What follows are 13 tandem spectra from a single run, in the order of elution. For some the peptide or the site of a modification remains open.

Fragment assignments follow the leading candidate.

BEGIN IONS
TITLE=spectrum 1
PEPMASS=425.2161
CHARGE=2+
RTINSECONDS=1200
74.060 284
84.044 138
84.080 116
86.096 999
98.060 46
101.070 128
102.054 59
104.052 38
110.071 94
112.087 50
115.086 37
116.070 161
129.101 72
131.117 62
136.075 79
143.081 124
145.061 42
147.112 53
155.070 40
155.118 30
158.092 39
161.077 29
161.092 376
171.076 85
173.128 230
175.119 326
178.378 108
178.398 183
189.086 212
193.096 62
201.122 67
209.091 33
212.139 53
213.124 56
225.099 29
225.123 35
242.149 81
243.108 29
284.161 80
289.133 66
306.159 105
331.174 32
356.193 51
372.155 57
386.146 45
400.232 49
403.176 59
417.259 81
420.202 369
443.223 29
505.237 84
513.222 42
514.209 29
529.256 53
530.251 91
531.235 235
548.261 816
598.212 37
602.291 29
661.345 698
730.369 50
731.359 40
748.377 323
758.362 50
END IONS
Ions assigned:
- 86.096: immonium L/I
- 548.261: y4
- 661.345: y5
- 161.092: a2
- 420.202: y3
- 175.119: y1
- 748.377: y6
- 74.060: a1
- 531.235: y4-NH3
- 173.128: int. SL-CO
- 189.086: b2
- 84.044: immonium Q-NH3
- 101.070: immonium Q
- 306.159: y2
- 530.251: y4-H2O
- 171.076: b2-H2O
- 242.149: int. LQ
- 284.161: b3-H2O
- 201.122: int. SL
- 289.133: y2-NH3
- 403.176: y3-NH3
- 356.193: int. LQN
- 730.369: y6-H2O
- 112.087: immonium R-NH3
- 158.092: y1-NH3
- 104.052: immonium M
- 331.174: y5²⁺
- 443.223: int. SLQN
- 243.108: int. QN
Proposed sequence: TSLQNMR
Confidence in the match: secure, 99%
Modifications: none
Precursor error: +0.2 ppm

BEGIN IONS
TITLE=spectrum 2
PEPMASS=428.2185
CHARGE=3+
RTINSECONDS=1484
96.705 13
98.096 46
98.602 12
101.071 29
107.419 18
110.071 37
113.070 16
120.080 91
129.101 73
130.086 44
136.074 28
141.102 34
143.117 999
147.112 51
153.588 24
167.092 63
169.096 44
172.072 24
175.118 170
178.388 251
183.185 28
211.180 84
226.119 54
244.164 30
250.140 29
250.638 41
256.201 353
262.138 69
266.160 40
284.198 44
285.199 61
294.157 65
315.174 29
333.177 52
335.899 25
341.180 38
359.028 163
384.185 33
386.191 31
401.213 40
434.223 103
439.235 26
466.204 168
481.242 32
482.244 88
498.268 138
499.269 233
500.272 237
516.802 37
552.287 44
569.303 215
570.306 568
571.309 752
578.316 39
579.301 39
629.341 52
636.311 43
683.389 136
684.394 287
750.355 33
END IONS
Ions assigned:
- 466.204: b4
- 434.223: y4
- 129.101: y1-H2O
- 262.138: y2
- 294.157: b2
- 167.092: y3²⁺
- 333.177: y3
- 147.112: y1
- 130.086: y1-NH3
- 636.311: b6
- 266.160: a2
- 110.071: immonium H
- 750.355: b7
Proposed sequence: [Carbamidomethyl]-HVGDLGNVTADK
Confidence in the match: outside chance, 25%
Also possible: H[Carbamidomethyl]VGDLGNVTADK, outside chance, 15%; another sequence or form, uncertain, 60%
The peaks do not settle the modification site.

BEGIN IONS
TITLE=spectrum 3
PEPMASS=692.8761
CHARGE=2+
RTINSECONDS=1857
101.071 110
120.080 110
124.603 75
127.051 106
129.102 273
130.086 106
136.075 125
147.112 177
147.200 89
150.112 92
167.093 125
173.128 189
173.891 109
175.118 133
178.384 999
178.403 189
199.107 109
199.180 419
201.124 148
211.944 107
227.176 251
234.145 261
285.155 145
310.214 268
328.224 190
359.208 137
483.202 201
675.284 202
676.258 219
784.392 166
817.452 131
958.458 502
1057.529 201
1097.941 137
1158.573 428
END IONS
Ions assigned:
- 958.458: y8
- 1158.573: y10
- 199.180: a2
- 129.102: y1-H2O
- 310.214: b3-H2O
- 234.145: y2
- 227.176: b2
- 1057.529: y9
- 328.224: b3
- 173.128: int. TV-CO
- 147.112: y1
- 784.392: y6
- 201.124: int. TV
- 130.086: y1-NH3
Proposed sequence: LLTVSSH[Carbamidomethyl]NLESK
Confidence in the match: uncertain, 60%
Also possible: LLTVSSHNLE[Carbamidomethyl]SK, outside chance, 15%; another sequence or form, outside chance, 25%
The peaks do not settle the modification site.

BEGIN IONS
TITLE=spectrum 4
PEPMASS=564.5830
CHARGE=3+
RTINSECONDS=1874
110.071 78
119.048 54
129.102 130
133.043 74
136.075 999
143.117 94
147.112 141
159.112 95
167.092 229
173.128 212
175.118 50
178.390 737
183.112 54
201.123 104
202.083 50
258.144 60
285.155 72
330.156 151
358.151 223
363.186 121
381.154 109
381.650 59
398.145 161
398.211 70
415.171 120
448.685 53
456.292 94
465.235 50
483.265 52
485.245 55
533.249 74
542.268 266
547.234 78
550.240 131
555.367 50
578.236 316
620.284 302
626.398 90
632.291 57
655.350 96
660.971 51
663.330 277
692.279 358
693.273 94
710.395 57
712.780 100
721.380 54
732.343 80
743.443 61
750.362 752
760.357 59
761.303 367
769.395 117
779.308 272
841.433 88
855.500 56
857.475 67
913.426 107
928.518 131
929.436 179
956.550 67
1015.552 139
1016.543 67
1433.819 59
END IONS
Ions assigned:
- 136.075: immonium Y
- 750.362: y7
- 761.303: b6-H2O
- 692.279: b5
- 578.236: b4
- 663.330: y6
- 779.308: b6
- 167.092: a1
- 358.151: b2
- 330.156: a2
- 147.112: y1
- 550.240: a4
- 129.102: y1-H2O
- 363.186: y3
- 415.171: b3
- 381.154: b6-H2O²⁺
- 913.426: y8
- 732.343: y7-H2O
- 110.071: immonium H
- 547.234: y5-NH3
- 258.144: y2-H2O
- 381.650: b6-NH3²⁺
- 202.083: int. NS
Proposed sequence: [Carbamidomethyl]-HYGYNSYSVSNSEK
Confidence in the match: uncertain, 55%
Also possible: H[Carbamidomethyl]YGYNSYSVSNSEK, outside chance, 20%; another sequence or form, outside chance, 25%
The peaks do not settle the modification site.

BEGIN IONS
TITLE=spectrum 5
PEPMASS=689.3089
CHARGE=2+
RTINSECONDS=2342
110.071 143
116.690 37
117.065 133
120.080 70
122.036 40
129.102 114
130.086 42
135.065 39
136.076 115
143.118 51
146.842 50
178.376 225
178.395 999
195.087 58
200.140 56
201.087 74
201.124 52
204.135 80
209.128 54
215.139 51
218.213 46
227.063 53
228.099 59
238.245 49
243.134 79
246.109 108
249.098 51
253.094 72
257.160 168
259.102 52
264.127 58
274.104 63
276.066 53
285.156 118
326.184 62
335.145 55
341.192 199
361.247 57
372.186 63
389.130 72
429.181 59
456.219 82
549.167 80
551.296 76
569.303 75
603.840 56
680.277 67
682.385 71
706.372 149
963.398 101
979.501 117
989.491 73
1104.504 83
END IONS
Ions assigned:
- 341.192: y3
- 110.071: immonium H
- 117.065: a1
- 285.156: y5²⁺
- 129.102: y1-H2O
- 246.109: a2
- 1104.504: y9
- 456.219: y4
- 204.135: y2
- 549.167: b4
- 551.296: y5-H2O
- 569.303: y5
- 989.491: y8
- 389.130: b3
- 682.385: y6
- 120.080: immonium F
- 274.104: b2
- 130.086: y1-NH3
Proposed sequence: [Carbamidomethyl]-SEDC[Carbamidomethyl]FILDHGK
Confidence in the match: favoured, 65%
Also possible: SE[Carbamidomethyl]DC[Carbamidomethyl]FILDHGK, outside chance, 5%; another sequence or form, outside chance, 30%
The peaks do not settle the modification site.

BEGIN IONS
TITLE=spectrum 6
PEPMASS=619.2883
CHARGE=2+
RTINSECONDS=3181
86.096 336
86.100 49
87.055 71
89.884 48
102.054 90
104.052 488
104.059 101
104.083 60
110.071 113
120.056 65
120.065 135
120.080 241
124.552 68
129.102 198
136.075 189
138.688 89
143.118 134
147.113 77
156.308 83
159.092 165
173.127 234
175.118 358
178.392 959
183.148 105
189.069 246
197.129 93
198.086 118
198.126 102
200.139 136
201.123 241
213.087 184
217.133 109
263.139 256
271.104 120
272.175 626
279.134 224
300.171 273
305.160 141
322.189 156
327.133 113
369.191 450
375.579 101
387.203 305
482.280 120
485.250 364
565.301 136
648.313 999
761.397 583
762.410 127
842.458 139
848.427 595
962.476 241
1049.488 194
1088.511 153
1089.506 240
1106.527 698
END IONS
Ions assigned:
- 648.313: y4
- 1106.527: y9
- 848.427: y6
- 761.397: y5
- 104.052: immonium M
- 485.250: y3
- 175.118: y1
- 86.096: immonium L/I
- 189.069: b2
- 201.123: int. SI
- 120.080: immonium F
- 962.476: y7
- 1089.506: y9-NH3
- 173.127: int. SI-CO
- 136.075: immonium Y
- 322.189: y2
- 1088.511: y9-H2O
- 305.160: y2-NH3
- 327.133: int. YY
- 87.055: immonium N
Proposed sequence: MGSNSIYYFR
Confidence in the match: secure, 99%
Modifications: none
Precursor error: +1.9 ppm
Source protein: Cystatin-M (CST6, Q15828)
Species: Homo sapiens

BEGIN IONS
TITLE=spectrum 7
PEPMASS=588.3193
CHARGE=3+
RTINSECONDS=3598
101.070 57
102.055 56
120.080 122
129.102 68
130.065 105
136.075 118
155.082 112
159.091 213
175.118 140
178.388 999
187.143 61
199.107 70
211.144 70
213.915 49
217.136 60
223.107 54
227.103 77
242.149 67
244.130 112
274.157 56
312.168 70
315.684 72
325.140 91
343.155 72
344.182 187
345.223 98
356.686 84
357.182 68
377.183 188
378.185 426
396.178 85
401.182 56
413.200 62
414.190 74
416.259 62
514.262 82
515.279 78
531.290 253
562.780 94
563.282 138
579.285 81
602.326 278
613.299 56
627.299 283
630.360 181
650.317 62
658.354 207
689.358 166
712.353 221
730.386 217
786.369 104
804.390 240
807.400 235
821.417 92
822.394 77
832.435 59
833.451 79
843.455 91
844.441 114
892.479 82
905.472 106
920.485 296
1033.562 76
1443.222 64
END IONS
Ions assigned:
- 920.485: b8
- 602.326: y5
- 807.400: b7
- 730.386: y6
- 175.118: y1
- 244.130: a3
- 843.455: y7
- 356.686: y6-H2O²⁺
- 1033.562: b9
- 129.102: a2
- 357.182: y6-NH3²⁺
- 416.259: y3
- 832.435: y14²⁺
- 101.070: immonium Q
- 102.055: immonium E
Proposed sequence: VGDDH[Carbamidomethyl]LLLLQGEQLR
Confidence in the match: uncertain, 50%
Also possible: VGDD[Carbamidomethyl]HLLLLQGEQLR, outside chance, 10%; VGD[Carbamidomethyl]DHLLLLQGEQLR, outside chance, 10%; [Carbamidomethyl]-VGDDHLLLLQGEQLR, outside chance, 10%; another sequence or form, outside chance, 20%
The peaks do not settle the modification site.

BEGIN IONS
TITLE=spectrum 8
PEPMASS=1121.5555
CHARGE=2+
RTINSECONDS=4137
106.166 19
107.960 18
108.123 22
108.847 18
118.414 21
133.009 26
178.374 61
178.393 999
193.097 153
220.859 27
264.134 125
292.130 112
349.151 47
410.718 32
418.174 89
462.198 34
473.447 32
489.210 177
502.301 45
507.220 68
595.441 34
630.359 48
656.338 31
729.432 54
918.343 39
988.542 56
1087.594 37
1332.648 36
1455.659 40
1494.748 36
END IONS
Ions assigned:
- 489.210: b5-H2O
- 193.097: a1
- 264.134: a2
- 292.130: b2
- 418.174: b4-H2O
- 507.220: b5
- 988.542: y9
- 729.432: y6
- 630.359: y5
- 349.151: b3
- 502.301: y4
- 1494.748: y13
Proposed sequence: [Carbamidomethyl]-YAGSALQYEDVSTAVQNLQK
Confidence in the match: uncertain, 40%
Also possible: another sequence or form, uncertain, 60%

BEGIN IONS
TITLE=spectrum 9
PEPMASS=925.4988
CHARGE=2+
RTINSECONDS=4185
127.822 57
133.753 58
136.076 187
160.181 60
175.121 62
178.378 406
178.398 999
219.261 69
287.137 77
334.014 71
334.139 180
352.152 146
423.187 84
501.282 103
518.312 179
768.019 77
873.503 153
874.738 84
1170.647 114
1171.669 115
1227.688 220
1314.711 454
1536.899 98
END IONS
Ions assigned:
- 1314.711: y13
- 1227.688: y12
- 136.076: immonium Y
- 334.139: b3-H2O
- 518.312: y4
- 873.503: y8
- 352.152: b3
- 1170.647: y11
- 501.282: y4-NH3
- 423.187: b4
- 175.121: y1
Proposed sequence: TSYAISGPTVQGGLPVFR
Confidence in the match: probable, 90%
Modifications: none
Precursor error: +5.2 ppm
Source protein: Phospholipase B-like 1 (PLBD1, Q6P4A8)
Species: Homo sapiens

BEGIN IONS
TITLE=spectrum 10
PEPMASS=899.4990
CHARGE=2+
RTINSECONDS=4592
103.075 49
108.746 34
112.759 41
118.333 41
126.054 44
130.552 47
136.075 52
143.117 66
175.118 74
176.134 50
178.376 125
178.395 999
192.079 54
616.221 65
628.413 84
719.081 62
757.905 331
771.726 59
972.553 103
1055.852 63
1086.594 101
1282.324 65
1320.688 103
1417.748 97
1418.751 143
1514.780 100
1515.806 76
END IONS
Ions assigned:
- 757.905: y13²⁺
- 1418.751: y12 isotope
- 1320.688: y11
- 972.553: y8
- 1086.594: y9
- 1514.780: y13
- 1417.748: y12
- 628.413: y5
- 175.118: y1
- 143.117: a2
Proposed sequence: GLLPPSFNSQEIQVLR
Confidence in the match: probable, 90%
Modifications: none
Precursor error: +2.8 ppm
Source protein: NADP-dependent malic enzyme (ME1, P48163)
Species: Homo sapiens

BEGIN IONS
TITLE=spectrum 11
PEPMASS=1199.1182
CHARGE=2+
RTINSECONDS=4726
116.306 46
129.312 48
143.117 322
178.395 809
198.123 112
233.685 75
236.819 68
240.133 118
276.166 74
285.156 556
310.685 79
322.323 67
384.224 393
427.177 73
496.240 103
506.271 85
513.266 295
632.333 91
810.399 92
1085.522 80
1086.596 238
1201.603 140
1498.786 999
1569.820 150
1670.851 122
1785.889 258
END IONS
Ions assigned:
- 1498.786: y13
- 285.156: b2
- 384.224: b3
- 143.117: a1
- 513.266: b4
- 1785.889: y16
- 1086.596: y9
- 1569.820: y14
- 1201.603: y10
- 1670.851: y15
- 496.240: b4-NH3
- 810.399: b7-H2O
- 632.333: y5
- 276.166: y2
Proposed sequence: [Carbamidomethyl]-LNVEVDTAPTVDLNQVLNETR
Confidence in the match: favoured, 70%
Also possible: another sequence or form, outside chance, 30%

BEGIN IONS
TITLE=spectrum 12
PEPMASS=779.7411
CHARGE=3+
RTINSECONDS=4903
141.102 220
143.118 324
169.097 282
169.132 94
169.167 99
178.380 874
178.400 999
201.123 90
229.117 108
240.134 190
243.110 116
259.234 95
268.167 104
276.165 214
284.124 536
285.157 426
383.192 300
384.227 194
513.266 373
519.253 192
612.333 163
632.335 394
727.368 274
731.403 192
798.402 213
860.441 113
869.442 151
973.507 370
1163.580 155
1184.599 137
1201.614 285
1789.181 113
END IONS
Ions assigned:
- 285.157: b2
- 632.335: y5
- 513.266: b4
- 973.507: y8
- 143.118: a1
- 383.192: int. PAVD
- 1201.614: y10
- 169.097: int. AP
- 727.368: b6
- 141.102: int. AP-CO
- 276.165: y2
- 798.402: b7
- 384.227: b3
- 731.403: y6
- 519.253: y4
- 240.134: int. AAP
- 612.333: b5
- 869.442: b8
- 1184.599: y10-NH3
- 243.110: int. NQ
- 229.117: int. VE
- 268.167: int. PAV
- 201.123: int. VE-CO
Proposed sequence: [Carbamidomethyl]-LNVEVDAAPAVDLNQVLNETR
Confidence in the match: favoured, 75%
Also possible: another sequence or form, outside chance, 25%

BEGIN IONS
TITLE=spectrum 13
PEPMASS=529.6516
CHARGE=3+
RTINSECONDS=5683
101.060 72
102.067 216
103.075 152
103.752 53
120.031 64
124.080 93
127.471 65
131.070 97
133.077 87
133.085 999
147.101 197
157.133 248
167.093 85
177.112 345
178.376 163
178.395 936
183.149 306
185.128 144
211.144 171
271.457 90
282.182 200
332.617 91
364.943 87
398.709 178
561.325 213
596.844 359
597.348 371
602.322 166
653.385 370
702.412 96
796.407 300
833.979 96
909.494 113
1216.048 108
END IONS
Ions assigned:
- 597.348: y11²⁺ isotope
- 653.385: y12²⁺
- 596.844: y11²⁺
- 796.407: y7
- 157.133: a2
- 561.325: y10²⁺
- 282.182: b3
- 398.709: y7²⁺
- 602.322: y6
- 185.128: b2
- 909.494: y8
Proposed sequence: ALPLALVLH[Carbamidomethyl]ELGAGR
Confidence in the match: favoured, 75%
Also possible: another sequence or form, outside chance, 25%

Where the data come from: The origin of the sample is Homo sapiens. Digestion was done with trypsin. Data were collected with HCD fragmentation on Orbitrap Fusion Lumos.